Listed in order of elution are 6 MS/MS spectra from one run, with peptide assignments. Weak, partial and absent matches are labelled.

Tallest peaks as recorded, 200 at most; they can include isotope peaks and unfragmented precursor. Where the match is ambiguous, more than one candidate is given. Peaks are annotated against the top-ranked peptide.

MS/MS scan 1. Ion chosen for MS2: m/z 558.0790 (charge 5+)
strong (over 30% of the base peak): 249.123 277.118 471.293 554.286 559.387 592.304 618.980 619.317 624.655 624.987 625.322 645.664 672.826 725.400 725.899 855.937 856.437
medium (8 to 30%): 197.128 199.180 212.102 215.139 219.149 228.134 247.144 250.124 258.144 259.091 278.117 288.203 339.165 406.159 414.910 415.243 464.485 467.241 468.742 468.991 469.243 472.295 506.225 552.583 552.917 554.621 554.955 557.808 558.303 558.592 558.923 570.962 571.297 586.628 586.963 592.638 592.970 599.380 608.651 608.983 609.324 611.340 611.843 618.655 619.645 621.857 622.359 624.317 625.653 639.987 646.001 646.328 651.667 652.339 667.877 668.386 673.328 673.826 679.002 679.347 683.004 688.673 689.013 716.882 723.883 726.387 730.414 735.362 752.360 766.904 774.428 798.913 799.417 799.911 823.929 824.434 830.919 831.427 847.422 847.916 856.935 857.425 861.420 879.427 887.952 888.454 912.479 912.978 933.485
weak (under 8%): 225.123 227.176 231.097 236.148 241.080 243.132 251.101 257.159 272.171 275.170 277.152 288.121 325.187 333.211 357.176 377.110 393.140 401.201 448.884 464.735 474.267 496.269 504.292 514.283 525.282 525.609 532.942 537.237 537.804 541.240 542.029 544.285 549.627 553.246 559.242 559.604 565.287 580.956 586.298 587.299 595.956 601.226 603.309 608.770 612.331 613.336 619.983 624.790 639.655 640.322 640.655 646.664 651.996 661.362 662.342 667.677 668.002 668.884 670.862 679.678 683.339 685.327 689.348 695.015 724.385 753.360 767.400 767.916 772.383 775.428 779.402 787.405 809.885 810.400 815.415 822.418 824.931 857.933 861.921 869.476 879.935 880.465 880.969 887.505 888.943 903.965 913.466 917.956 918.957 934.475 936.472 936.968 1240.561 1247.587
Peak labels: 621.857 = y_10++, 414.910 = y_10+++, 496.269 = y_12+++, 787.405 = y_13++, 525.282 = y_13+++, 830.919 = y_14++, 554.286 = y_14+++, 887.952 = y_15++, 592.304 = y_15+++, 936.472 = y_16++, 624.655 = y_16+++, 679.002 = y_17+++, 847.422 = y_21+++, 247.144 = b_2+, 474.267 = b_4+, 752.360 = b_6+, 670.862 = y_11-NH3++, 822.418 = y_14-NH3++, 879.427 = y_15-NH3++, 219.149 = a_2+, 393.140 = int(NYD), 506.225 = int(INYD), 415.243 = y_10+++ M+1, 554.621 = y_14+++ M+1, 554.955 = y_14+++ M+2, 592.638 = y_15+++ M+1, 592.970 = y_15+++ M+2, 622.359 = y_10++ M+1, 624.987 = y_16+++ M+1, 625.322 = y_16+++ M+2, 625.653 = y_16+++ M+3, 753.360 = b_6+ M+1, 831.427 = y_14++ M+1, 879.935 = y_15-NH3++ M+1, 888.454 = y_15++ M+1, 936.968 = y_16++ M+1
Sequence: FVINYDYPNSSEDYIHRIGRTAR [90%]
Precursor mass error: +0.5 ppm | Bond coverage: 9 of 22 | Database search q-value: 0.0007 | Source protein: Probable ATP-dependent RNA helicase DDX5 (Ddx5, Q61656) | Protein positions: 412-434
Apparently also in the isolation window: SRLFVGNLPPDITEEEMRK (4+, m/z 558.54): 504.292 = b_4+, 774.428 = b_7+, 887.505 = b_8+, 1247.587 = y_10+

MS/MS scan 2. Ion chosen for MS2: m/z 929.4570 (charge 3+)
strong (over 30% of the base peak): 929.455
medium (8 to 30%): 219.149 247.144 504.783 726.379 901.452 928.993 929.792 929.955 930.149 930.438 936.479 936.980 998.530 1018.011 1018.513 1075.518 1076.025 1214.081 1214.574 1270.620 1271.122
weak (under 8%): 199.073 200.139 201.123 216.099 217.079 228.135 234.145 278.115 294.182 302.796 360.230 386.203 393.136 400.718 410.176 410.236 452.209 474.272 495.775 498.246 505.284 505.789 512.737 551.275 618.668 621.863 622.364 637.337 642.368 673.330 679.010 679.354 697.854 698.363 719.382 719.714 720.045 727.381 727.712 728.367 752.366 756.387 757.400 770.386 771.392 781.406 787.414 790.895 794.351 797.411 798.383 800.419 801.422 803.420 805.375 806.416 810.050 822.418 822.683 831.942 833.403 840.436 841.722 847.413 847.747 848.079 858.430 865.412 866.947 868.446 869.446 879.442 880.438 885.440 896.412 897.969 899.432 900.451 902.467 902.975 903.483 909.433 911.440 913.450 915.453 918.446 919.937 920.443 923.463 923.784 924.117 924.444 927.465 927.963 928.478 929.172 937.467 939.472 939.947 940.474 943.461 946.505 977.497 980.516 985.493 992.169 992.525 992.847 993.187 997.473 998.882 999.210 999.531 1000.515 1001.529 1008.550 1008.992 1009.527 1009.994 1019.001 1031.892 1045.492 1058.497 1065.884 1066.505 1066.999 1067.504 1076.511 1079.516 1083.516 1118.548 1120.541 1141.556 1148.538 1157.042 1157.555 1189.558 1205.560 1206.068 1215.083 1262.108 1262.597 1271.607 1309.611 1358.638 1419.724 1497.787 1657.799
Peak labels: 621.863 = y_10++, 787.414 = y_13++, 936.479 = y_16++, 1018.011 = y_17++, 1075.518 = y_18++, 1157.042 = y_19++, 1214.081 = y_20++, 1270.620 = y_21++, 847.413 = y_21+++, 880.438 = y_22+++, 247.144 = b_2+, 360.230 = b_3+, 474.272 = b_4+, 637.337 = b_5+, 752.366 = b_6+, 822.418 = y_14-NH3++, 879.442 = y_15-NH3++, 927.465 = y_16-H2O++, 1008.992 = y_17-H2O++, 1066.505 = y_18-H2O++, 1148.538 = y_19-NH3++, 1205.560 = y_20-NH3++, 1262.108 = b_21-H2O++, 219.149 = a_2+, 923.463 = p-H2O+++, 923.784 = p-NH3+++, 622.364 = y_10++ M+1, 847.747 = y_21+++ M+1, 848.079 = y_21+++ M+2, 924.117 = p-NH3+++ M+1, 924.444 = p-NH3+++ M+2, 927.963 = y_16-H2O++ M+1, 936.980 = y_16++ M+1, 1018.513 = y_17++ M+1, 1066.999 = y_18-H2O++ M+1, 1067.504 = y_18-H2O++ M+2, 1076.025 = y_18++ M+1, 1206.068 = y_20-NH3++ M+1, 1214.574 = y_20++ M+1, 1215.083 = y_20++ M+2, 1271.122 = y_21++ M+1
Sequence: FVINYDYPNSSEDYIHRIGRTAR [90%]
Precursor mass error: -2.9 ppm | Bond coverage: 9 of 22 | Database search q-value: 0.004 | Source protein: Probable ATP-dependent RNA helicase DDX5 (Ddx5, Q61656) | Protein positions: 412-434

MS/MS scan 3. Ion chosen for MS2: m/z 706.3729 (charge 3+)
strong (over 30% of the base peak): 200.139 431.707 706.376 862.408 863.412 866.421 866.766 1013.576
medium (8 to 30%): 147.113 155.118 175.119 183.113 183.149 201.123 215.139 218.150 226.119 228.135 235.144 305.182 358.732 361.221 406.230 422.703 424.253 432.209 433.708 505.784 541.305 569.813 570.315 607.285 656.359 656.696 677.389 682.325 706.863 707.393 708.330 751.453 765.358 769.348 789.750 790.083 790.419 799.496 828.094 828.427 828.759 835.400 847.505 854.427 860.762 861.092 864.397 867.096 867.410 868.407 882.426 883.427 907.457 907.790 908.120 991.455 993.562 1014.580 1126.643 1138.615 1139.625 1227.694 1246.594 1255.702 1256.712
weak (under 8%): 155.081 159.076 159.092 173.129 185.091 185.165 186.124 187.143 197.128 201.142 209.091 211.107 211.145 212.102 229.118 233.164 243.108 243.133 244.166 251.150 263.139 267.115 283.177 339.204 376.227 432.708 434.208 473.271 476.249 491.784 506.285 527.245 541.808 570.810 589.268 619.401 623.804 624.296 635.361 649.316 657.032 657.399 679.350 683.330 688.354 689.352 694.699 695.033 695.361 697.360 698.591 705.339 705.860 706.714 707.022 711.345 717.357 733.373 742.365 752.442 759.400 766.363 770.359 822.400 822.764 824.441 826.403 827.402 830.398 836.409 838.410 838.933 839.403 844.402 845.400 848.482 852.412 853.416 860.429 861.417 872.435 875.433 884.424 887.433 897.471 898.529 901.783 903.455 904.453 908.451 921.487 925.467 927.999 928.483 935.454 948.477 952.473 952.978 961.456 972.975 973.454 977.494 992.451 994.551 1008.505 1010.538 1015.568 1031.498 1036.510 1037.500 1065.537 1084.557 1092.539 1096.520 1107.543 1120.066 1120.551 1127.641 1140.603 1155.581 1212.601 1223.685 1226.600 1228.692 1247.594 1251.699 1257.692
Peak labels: 147.113 = y_1+, 682.325 = y_5+, 769.348 = y_6+, 866.421 = y_7+, 433.708 = y_7++, 1036.510 = y_9+, 1107.543 = y_10+, 251.150 = b_2+, 619.401 = b_5+, 358.732 = b_6++, 847.505 = b_7+, 424.253 = b_7++, 505.784 = b_8++, 541.305 = b_9++, 1138.615 = b_10+, 569.813 = b_10++, 1251.699 = b_11+, 925.467 = y_16-NH3++, 977.494 = b_17-NH3++, 706.376 = p+++, 339.204 = int(AGLP), 434.208 = y_7++ M+1, 506.285 = b_8++ M+1, 541.808 = b_9++ M+1, 570.315 = b_10++ M+1, 683.330 = y_5+ M+1, 706.714 = p+++ M+1, 1139.625 = b_10+ M+1
Sequence: HLRVLPMYAGLPSFEQMK [95%]
Precursor mass error: +0.3 ppm | Bond coverage: 11 of 17 | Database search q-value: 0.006 | Source protein: Probable ATP-dependent RNA helicase DHX35 (Dhx35, A2ACQ1) | Protein positions: 309-326
Apparently also in the isolation window: YVPRAVLVDLEPGTMDSVR (3+, m/z 706.37): 175.119 = y_1+, 263.139 = b_2+, 361.221 = y_3+, 476.249 = y_4+, 607.285 = y_5+, 708.330 = y_6+, 765.358 = y_7+, 862.408 = y_8+, 991.455 = y_9+, 1013.576 = b_9+, 1255.702 = b_11+

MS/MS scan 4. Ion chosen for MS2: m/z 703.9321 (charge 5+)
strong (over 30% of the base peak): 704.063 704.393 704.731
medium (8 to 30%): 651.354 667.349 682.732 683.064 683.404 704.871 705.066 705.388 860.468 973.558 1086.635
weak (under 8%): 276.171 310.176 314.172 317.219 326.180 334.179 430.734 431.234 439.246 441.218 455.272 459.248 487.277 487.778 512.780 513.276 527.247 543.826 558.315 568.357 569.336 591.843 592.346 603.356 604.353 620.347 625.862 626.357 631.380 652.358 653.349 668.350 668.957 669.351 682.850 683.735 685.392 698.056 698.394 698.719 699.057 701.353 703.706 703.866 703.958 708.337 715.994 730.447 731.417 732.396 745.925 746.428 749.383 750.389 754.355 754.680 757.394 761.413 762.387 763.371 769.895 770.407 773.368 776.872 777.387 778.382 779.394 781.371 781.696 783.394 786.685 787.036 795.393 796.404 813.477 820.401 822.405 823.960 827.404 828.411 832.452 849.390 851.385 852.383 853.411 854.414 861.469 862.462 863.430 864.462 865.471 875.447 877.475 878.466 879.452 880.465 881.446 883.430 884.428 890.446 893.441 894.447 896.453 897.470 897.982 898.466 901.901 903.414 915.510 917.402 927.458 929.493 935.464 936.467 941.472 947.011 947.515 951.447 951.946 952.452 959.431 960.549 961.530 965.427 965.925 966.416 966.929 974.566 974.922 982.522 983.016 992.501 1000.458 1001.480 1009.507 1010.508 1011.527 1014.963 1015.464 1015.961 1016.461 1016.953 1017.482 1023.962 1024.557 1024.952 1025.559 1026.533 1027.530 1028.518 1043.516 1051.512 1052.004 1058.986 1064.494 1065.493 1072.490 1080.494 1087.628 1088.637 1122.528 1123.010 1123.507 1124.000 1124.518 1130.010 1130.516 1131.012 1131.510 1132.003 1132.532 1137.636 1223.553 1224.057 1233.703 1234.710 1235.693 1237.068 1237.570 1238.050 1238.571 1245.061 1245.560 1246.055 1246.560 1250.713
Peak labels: 310.176 = y_2+, 441.218 = y_3+, 651.354 = y_5+, 326.180 = y_5++, 880.465 = y_7+, 314.172 = b_3+, 935.464 = b_16++, 1123.010 = b_19++, 781.371 = b_20+++, 1245.061 = b_21++, 762.387 = y_6-NH3+, 863.430 = y_7-NH3+, 1010.508 = y_8-NH3+, 652.358 = y_5+ M+1, 1123.507 = b_19++ M+1, 1124.000 = b_19++ M+2, 1245.560 = b_21++ M+1, 1246.055 = b_21++ M+2, 1246.560 = b_21++ M+3
Sequence: DVVVDLVCYRRNGHNEMDEPM[+15.9949]FTQPLMYK [40%] / DVVVDLVCYRRNGHNEM[+15.9949]DEPMFTQPLMYK [30%] / DVVVDLVCYRRNGHNEMDEPMFTQPLM[+15.9949]YK [20%]
Same sequence; the site is what is uncertain.
Source protein: 2-oxoglutarate dehydrogenase complex component E1 (Ogdh, Q60597) | Protein positions: 500-528
Apparently also in the isolation window: NRIAIYELLFKEGVM[+15.9949]VAK (3+, m/z 704.06): 317.219 = y_3+, 455.272 = b_4+, 568.357 = b_5+, 620.347 = y_6+, 731.417 = b_6+, 749.383 = y_7+, 860.468 = b_7+, 1024.557 = y_9+, 1086.635 = b_9+, 1137.636 = y_10+, 1233.703 = b_10+, 1250.713 = y_11+

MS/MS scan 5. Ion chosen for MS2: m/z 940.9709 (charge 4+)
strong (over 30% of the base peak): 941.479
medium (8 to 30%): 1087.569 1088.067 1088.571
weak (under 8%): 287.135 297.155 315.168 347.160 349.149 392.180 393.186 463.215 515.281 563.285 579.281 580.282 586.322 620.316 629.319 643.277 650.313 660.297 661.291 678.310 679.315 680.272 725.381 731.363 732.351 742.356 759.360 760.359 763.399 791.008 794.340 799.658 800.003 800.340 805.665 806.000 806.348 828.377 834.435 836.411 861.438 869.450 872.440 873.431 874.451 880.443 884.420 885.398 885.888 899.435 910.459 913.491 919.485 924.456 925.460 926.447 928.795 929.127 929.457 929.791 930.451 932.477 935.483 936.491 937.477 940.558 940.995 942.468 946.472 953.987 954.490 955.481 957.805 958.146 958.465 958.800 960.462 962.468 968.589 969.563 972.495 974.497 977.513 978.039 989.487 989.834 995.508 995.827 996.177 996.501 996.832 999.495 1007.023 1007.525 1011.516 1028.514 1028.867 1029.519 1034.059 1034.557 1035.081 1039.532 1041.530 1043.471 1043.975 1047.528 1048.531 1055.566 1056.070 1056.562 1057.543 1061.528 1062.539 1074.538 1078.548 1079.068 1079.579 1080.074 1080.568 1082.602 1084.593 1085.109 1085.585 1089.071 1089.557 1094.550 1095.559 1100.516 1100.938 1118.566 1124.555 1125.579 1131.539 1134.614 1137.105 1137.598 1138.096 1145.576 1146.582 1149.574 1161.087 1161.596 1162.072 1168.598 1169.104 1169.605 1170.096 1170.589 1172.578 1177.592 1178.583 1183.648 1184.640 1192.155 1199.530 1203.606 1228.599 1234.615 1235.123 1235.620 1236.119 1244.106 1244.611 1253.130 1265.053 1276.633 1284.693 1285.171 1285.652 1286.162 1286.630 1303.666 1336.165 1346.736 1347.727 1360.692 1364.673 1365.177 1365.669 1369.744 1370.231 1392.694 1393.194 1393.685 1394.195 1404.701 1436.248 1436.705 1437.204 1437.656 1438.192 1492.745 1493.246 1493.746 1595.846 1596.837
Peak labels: 579.281 = y_5+, 650.313 = y_6+, 763.399 = y_7+, 834.435 = y_8+, 935.483 = y_9+, 1177.592 = y_11+, 953.987 = y_17++, 1087.569 = y_20++, 725.381 = y_20+++, 1169.104 = y_21++, 1234.615 = y_22++, 1392.694 = y_26++, 928.795 = y_26+++, 957.805 = y_27+++, 1492.745 = y_28++, 995.508 = y_28+++, 1028.514 = y_29+++, 392.180 = b_3+, 463.215 = b_4+, 678.310 = b_6+, 1228.599 = b_23++, 1061.528 = b_30+++, 515.281 = y_5-CH4SO+, 586.322 = y_6-CH4SO+, 1055.566 = y_20-CH4SO++, 1078.548 = y_20-H2O++, 1079.068 = y_20-NH3++, 1137.105 = y_21-CH4SO++, 1276.633 = y_23-NH3++, 1360.692 = y_26-CH4SO++, 660.297 = b_6-H2O+, 661.291 = b_6-NH3+, 759.360 = b_7-H2O+, 760.359 = b_7-NH3+, 872.440 = b_8-H2O+, 873.431 = b_8-NH3+, 960.462 = b_9-NH3+, 1404.701 = b_26-H2O++, 287.135 = int(ANT), 297.155 = int(NTV-H2O), 315.168 = int(NTV), 349.149 = int(YAN), 393.186 = b_3+ M+1, 580.282 = y_5+ M+1, 679.315 = b_6+ M+1, 929.127 = y_26+++ M+1, 929.457 = y_26+++ M+2, 929.791 = y_26+++ M+3, 936.491 = y_9+ M+1, 954.490 = y_17++ M+1, 958.146 = y_27+++ M+1, 1056.070 = y_20-CH4SO++ M+1, 1079.579 = y_20-NH3++ M+1, 1080.074 = y_20-NH3++ M+2, 1080.568 = y_20-NH3++ M+3, 1088.067 = y_20++ M+1, 1088.571 = y_20++ M+2, 1089.071 = y_20++ M+3, 1137.598 = y_21-CH4SO++ M+1, 1138.096 = y_21-CH4SO++ M+2, 1169.605 = y_21++ M+1, 1235.123 = y_22++ M+1, 1235.620 = y_22++ M+2, 1236.119 = y_22++ M+3, 1393.194 = y_26++ M+1, 1393.685 = y_26++ M+2, 1394.195 = y_26++ M+3, 1493.246 = y_28++ M+1, 1493.746 = y_28++ M+2
Sequence: DLYANTVLSGGTTMYPGIADRMQKEITALAPSTM[+15.9949]K [45%] / DLYANTVLSGGTTMYPGLADRMQKEITALAPSTM[+15.9949]K [45%]
These differ only by I and L, which have the same mass.

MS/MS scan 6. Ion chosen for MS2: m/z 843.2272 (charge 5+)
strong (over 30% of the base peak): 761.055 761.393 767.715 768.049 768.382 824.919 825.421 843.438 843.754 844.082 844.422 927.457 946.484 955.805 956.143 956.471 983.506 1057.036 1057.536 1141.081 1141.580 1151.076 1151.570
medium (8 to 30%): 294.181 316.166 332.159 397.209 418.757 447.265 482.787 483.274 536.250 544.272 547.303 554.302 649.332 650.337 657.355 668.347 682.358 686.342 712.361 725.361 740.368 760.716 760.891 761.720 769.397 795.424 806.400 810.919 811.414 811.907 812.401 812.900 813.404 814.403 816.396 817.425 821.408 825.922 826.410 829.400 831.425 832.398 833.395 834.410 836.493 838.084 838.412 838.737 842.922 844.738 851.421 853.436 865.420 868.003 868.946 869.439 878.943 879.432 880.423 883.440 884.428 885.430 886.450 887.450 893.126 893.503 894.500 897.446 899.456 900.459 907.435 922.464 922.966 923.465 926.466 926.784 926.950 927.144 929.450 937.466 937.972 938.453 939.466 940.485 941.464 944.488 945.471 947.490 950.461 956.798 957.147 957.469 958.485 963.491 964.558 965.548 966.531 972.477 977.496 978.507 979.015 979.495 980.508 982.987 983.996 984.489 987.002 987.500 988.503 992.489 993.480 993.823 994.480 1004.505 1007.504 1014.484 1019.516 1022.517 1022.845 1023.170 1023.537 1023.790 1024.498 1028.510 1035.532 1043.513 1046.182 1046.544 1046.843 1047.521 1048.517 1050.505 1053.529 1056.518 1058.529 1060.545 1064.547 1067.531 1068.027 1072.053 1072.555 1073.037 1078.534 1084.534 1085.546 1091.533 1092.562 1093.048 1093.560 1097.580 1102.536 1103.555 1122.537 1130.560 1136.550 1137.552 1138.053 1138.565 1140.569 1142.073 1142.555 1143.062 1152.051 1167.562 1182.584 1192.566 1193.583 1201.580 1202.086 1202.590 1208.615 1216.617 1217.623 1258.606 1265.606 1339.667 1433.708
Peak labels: 836.493 = y_7+, 418.757 = y_7++, 447.265 = y_8++, 964.558 = y_9+, 482.787 = y_9++, 547.303 = y_10++, 1208.615 = y_11+, 686.342 = y_12++, 878.943 = y_15++, 922.464 = y_16++, 979.015 = y_17++, 1072.053 = y_18++, 1201.580 = y_20++, 1265.606 = y_21++, 893.126 = y_22+++, 926.784 = y_23+++, 955.805 = y_24+++, 993.480 = y_25+++, 1022.517 = y_26+++, 1046.182 = y_27+++, 536.250 = b_4+, 649.332 = b_5+, 963.491 = b_9+, 806.400 = y_14-NH3++, 1192.566 = y_20-H2O++, 332.159 = b_3-H2O+, 832.398 = b_8-H2O+, 945.471 = b_9-H2O+, 1216.617 = b_12-H2O+, 650.337 = b_5+ M+1, 833.395 = b_8-H2O+ M+1, 922.966 = y_16++ M+1, 923.465 = y_16++ M+2, 956.143 = y_24+++ M+1, 956.471 = y_24+++ M+2, 956.798 = y_24+++ M+3, 993.823 = y_25+++ M+1, 1022.845 = y_26+++ M+1, 1072.555 = y_18++ M+1, 1202.086 = y_20++ M+1, 1202.590 = y_20++ M+2, 1217.623 = b_12-H2O+ M+1
Sequence: YSVWIGGSILASLSTFQQMWISKQEYDEAGPSIVHRK [90%]
Precursor mass error: -3.6 ppm | Bond coverage: 21 of 36 | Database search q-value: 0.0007

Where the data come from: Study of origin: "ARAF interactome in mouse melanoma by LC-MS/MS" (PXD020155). The sample derives from Mus musculus. NP40 lysis; anti-ARAF immunoprecipitation with protein-A magnetic beads; on-bead trypsin/LysC digestion; C18 StageTip desalting; nanoLC on a 50 cm C18 column; Q Exactive HF-X, data-dependent top-20 HCD, label-free. Conditions of this sample: strain: NRAS-mutated mouse melanoma cells; material: cultured melanoma cells; medium: HAM F-12 with 10% fetal bovine serum; extract: anti-ARAF immunoprecipitation, on-bead tryptic digest. Enzyme used for proteolysis: trypsin. Fragmentation: HCD; instrument: Q Exactive HF-X.